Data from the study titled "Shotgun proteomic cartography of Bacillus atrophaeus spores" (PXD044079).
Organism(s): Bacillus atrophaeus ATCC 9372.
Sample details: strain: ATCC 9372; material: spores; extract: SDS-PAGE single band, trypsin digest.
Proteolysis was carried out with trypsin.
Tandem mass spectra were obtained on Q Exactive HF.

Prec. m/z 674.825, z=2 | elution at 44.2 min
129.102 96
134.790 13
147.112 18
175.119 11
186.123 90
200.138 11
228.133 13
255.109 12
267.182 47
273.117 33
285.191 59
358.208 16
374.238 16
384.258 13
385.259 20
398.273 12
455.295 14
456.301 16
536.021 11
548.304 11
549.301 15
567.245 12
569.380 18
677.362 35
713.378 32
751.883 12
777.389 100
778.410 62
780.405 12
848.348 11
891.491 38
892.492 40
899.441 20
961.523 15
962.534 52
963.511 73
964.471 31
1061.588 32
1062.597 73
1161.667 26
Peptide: ASNIGEPIAM[+15.9949]DSK (90%)
Modified residues: oxidation on M10
Chemical formula: C55H93N15O22S
Intensity explained: 26%
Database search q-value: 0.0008
Taxon: Bacillus atrophaeus
Measured neutral mass: 1347.635 Da
Ions assigned: 147.112: y(1), 567.245: y(5), 777.389: y(7), 273.117: b(3), 129.102: y(1)-H2O, 713.378: y(7)-CH4SO, 899.441: y(9)-CH4SO, 255.109: b(3)-H2O